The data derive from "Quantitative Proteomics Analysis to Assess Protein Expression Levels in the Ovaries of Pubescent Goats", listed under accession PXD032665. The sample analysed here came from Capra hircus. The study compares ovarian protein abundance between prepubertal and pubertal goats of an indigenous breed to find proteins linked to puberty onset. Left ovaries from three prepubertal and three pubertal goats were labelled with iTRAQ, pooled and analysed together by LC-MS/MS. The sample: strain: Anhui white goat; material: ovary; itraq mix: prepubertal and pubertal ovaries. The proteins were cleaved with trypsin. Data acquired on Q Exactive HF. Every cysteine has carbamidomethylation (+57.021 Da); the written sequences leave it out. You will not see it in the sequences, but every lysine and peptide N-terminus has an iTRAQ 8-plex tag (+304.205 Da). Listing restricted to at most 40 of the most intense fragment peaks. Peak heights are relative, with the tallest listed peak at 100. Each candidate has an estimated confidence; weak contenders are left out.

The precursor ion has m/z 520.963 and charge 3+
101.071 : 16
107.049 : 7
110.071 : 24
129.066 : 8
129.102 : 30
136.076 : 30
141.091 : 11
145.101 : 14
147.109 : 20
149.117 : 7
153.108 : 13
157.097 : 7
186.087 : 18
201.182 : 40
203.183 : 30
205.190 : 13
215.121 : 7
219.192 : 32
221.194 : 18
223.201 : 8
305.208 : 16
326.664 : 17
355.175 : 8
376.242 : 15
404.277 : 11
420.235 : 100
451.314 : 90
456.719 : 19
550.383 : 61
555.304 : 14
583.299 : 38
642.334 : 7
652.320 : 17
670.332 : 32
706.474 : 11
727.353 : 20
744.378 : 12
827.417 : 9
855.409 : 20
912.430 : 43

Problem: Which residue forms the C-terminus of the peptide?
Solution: Lysine, written K.

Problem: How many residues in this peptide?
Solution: 9 amino acid residues.

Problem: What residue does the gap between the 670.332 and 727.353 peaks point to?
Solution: For a gap of 57.021, the match is glycine (G), with residue mass 57.021.

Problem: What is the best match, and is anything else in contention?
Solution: DYSGQGVVK
Probability correct: 0.99

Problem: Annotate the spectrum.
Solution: y1 at 451.314, y2 at 550.383, y4 at 706.474, b1 at 420.235, b2 at 583.299, b3 at 670.332, b4 at 727.353, b5 at 855.409, b6 at 912.430, b3-H2O at 652.320, a2 at 555.304, a3 at 642.334, a5 at 827.417, internal GV-CO at 129.102, internal GV at 157.097, internal GQ at 186.087, immonium Q at 101.071, immonium Y at 136.076, cleaved tag at 305.208